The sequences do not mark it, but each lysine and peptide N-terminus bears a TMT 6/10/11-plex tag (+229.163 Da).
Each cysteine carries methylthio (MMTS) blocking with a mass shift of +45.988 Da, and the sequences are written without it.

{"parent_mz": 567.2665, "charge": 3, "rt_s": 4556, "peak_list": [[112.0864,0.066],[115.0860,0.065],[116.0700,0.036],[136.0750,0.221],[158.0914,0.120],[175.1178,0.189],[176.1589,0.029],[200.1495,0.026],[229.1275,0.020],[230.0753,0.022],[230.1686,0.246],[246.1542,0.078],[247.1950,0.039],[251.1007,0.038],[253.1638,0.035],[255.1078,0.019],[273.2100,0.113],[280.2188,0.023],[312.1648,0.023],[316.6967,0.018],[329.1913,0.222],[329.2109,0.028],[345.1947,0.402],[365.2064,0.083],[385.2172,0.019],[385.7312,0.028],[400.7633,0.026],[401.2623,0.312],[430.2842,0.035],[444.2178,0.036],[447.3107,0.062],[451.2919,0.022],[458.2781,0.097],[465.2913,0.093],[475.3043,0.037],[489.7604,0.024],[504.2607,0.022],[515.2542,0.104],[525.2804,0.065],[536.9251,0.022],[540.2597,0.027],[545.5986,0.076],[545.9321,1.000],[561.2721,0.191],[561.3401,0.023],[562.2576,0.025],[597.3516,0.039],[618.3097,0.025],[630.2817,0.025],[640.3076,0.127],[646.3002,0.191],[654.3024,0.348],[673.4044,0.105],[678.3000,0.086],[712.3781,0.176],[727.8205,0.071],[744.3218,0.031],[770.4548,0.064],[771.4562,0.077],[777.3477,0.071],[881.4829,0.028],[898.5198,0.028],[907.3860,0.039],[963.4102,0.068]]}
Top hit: DIRDYNDADM(+15.99)AR
Reliability: very high
Runners-up: nothing close
Molecular formula: C66[13C]4H111N20[15N]O26S
Intensity explained: 68%
Neutral mass: 1698.778 Da
Interpreted peaks: 112.0864 (imm R-NH3), 136.0750 (imm Y), 158.0914 (y1-NH3), 175.1178 (y1), 229.1275 (y2-NH3), 230.1686 (tag ion), 246.1542 (y2), 329.1913 (y3-CH4SO), 345.1947 (b1), 365.2064 (b4++), 385.2172 (internal IRD), 430.2842 (a2), 444.2178 (y4-CH4SO), 458.2781 (b2), 515.2542 (y5-CH4SO), 545.9321 (parent-CH4SO+++), 561.2721 (b7++), 597.3516 (b3-NH3), 630.2817 (y6-CH4SO), 646.3002 (y11-CH4SO++), 654.3024 (b9++), 678.3000 (y11++), 712.3781 (b4-NH3), 727.8205 (b10++), 744.3218 (y7-CH4SO), 907.3860 (y8-CH4SO)

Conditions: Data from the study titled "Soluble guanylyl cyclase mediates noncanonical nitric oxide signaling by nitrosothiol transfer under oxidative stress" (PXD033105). Species listed for the study: Mus musculus and Rattus norvegicus. The peptides come from proteins digested with trypsin. Acquired on Q Exactive HF.